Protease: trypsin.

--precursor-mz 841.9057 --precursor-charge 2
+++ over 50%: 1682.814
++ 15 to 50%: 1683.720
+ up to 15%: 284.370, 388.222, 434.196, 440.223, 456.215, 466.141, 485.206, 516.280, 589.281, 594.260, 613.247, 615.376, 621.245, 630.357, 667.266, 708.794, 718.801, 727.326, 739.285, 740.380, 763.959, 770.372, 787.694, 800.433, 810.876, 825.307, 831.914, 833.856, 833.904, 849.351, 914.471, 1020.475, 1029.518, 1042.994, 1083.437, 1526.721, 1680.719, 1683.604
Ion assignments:
y3	388.222
b3	440.223
y4	516.280
y7	800.433
y8	914.471
y9	1029.518
y13	1526.721
prec	1682.814
Top candidate: (+57.02)-VPWVDDNGQVQVNR
Reliability: tentative
Next best: none close
Measured neutral mass: 1681.797 Da